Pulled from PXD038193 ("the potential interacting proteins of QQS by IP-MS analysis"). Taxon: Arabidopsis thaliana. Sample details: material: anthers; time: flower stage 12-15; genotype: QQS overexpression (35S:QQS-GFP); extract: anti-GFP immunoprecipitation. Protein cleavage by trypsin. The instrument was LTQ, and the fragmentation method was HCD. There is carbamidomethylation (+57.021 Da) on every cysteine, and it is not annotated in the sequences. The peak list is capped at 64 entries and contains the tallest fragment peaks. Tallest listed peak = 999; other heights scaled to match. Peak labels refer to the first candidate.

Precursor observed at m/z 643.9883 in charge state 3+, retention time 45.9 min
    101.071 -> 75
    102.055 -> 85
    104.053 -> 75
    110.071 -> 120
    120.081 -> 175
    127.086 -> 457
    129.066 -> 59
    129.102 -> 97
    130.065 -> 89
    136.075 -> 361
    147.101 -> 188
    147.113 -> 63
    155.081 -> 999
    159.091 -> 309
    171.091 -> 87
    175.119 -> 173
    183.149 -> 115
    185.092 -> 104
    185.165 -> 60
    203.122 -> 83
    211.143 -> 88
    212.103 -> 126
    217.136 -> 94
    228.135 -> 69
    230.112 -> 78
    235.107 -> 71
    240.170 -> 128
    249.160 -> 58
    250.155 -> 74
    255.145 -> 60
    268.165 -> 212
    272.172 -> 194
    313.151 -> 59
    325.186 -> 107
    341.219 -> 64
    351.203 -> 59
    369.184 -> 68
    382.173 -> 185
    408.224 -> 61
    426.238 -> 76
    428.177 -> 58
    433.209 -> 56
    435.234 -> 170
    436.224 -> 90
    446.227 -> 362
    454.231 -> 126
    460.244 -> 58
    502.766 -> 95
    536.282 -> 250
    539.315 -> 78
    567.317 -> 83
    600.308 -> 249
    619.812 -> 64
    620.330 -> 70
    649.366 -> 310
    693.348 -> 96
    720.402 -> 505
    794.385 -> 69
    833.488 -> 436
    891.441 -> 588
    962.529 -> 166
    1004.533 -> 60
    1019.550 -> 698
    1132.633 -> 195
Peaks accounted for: 891.441: y8 | 446.227: y8^2 | 136.075: imm. Y | 600.308: y5 | 382.173: internal FAY | 120.081: imm. F | 175.119: y1 | 212.103: b3-H2O | 110.071: imm. H | 693.348: y12^2 | 502.766: y9^2 | 230.112: b3 | 101.071: a2 | 794.385: y7 | 369.184: y6^2 | 619.812: y11^2 | 1004.533: y9 | 313.151: b4-H2O | 129.066: b2 | 428.177: b5-H2O | 433.209: internal DVFA
Proposed sequence: AGTTDVFAYLPGHPDNVR, very strong, 99%
Matched intensity: 30%; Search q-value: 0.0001; Neutral mass: 1928.943 Da
Probable co-eluting peptide: GPLGELALTYPR (2+), giving 155.081: b2 | 268.165: b3 | 272.172: y2 | 325.186: b4 | 435.234: y3 | 454.231: b5 | 536.282: y4 | 649.366: y5 | 720.402: y6 | 833.488: y7 | 962.529: y8 | 1019.550: y9 | 1132.633: y10